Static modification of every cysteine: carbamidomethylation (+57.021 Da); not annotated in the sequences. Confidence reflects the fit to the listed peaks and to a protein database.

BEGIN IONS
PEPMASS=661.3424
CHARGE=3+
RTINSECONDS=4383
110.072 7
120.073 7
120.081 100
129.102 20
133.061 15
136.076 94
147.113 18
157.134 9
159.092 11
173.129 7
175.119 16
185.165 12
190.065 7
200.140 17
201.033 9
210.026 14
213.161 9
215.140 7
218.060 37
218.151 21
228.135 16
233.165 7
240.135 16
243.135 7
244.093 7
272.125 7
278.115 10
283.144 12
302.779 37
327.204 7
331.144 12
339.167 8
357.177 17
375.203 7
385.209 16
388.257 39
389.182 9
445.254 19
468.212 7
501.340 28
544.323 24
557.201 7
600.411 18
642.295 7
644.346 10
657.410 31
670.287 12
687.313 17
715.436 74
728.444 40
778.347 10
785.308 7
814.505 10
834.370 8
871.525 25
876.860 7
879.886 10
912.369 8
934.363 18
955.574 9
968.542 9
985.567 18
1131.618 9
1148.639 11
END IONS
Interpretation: GCLENLFYNGVDVIGLAK
Certainty: 0.99
Modified residues: only the fixed ones; Formula: C89H140N22O27S; Theoretical neutral mass: 1980.9979 Da; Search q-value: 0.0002; From protein: Contactin associated protein family member 4 (Cntnap4, A0ABK0L7V6); Residues: 367-384; Organism: Rattus norvegicus; Residues the ladder does not order: G1-C2, E4-L6, G15-L16
Fragment matches: 120.081 imm F, 129.102 y_1-H2O, 136.076 imm Y, 147.113 y_1, 185.165 VI-CO internal, 190.065 a_2, 200.140 y_2-H2O, 213.161 VI internal, 215.140 LE-CO internal, 218.060 b_2, 218.151 y_2, 228.135 NL internal, 243.135 LE internal, 244.093 EN internal, 272.125 GVD internal, 278.115 YN internal, 331.144 b_3, 339.167 LEN-H2O internal, 357.177 LEN internal, 375.203 NLF internal, 385.209 DVIG internal, 388.257 y_4, 501.340 y_5, 557.201 b_5-NH3, 600.411 y_6, 670.287 b_6-NH3, 687.313 b_6, 715.436 y_7, 814.505 y_8, 871.525 y_9, 968.542 y_10-NH3, 985.567 y_10, 1131.618 y_11-NH3, 1148.639 y_11

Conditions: Organisms in this study: Mus musculus and Rattus norvegicus. Digestion protease: trypsin. Spectra were acquired by HCD fragmentation.